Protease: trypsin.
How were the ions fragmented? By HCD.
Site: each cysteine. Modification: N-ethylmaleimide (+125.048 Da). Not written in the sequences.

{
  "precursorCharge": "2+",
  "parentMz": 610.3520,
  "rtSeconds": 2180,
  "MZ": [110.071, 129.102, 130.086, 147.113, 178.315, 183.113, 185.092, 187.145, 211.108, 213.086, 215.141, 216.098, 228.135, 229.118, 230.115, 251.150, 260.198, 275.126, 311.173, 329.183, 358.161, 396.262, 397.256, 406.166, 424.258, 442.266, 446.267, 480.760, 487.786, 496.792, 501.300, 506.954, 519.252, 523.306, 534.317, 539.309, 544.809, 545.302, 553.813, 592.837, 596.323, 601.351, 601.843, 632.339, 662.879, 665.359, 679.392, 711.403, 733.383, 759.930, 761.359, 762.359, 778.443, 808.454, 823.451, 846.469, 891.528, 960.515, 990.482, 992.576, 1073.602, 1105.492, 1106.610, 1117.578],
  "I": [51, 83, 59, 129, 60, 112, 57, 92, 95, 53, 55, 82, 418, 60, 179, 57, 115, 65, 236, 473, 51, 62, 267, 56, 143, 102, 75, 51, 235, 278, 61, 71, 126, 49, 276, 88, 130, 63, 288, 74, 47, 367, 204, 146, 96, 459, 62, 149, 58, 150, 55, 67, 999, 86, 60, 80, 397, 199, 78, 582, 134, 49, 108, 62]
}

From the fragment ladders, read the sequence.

From precursor m/z 610.3520 and charge 2+, the neutral mass comes to 1218.689 Da.

Starting from water plus a proton (19.018), the y series reads from the C-terminus:
y1 147.113: +128.095 = K
y2 260.198: +113.085 = L/I
y3 397.256: +137.058 = H
y4 534.317: +137.061 = H
y5 665.359: +131.042 = M
y6 778.443: +113.084 = L/I
y7 891.528: +113.085 = L/I
y8 992.576: +101.048 = T
y9 1106.610: +114.034 = N
How far from the last y ion to MH+? 113.09 = L/I

b series read N-terminus first; origin at a proton (1.007):
b2 228.135: +227.128 = possibly A + R, or L/I + N, or Q + V (order not shown)
b3 329.183: +101.048 = T
b4 442.266: +113.083 = L/I
b? 823.451: +381.185 = an unread stretch
b? 960.515: +137.064 = H
b? 1073.602: +113.087 = L/I
What remains between the final b ion and the whole peptide (MH+, less water)? 128.08 = K

The match is the peptide LNTILMHHIK. Its calculated mass is 1218.691 Da. Telling L from I takes more than these masses.

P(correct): 0.99
Labelled peaks:
778.44  y6
992.58  y8
329.18  b3
665.36  y5
228.14  b2
891.53  y7
601.35  prec-H2O^2
553.81  y9^2
496.79  y8^2
534.32  y4
397.26  y3
311.17  b3-H2O
487.79  y8-H2O^2
601.84  prec-NH3^2
960.52  b8
424.26  b4-H2O
1073.60  b9
544.81  y9-H2O^2
147.11  y1
519.25  internal LMHH
260.20  y2
1106.61  y9
442.27  b4
211.11  b2-NH3
187.15  internal TI-CO
129.10  y1-H2O
216.10  internal NT
446.27  y7^2
275.13  internal HH
545.30  y9-NH3^2
823.45  b7
130.09  y1-NH3
251.15  internal HI
406.17  internal MHH
215.14  internal TI
110.07  immonium H
480.76  b8^2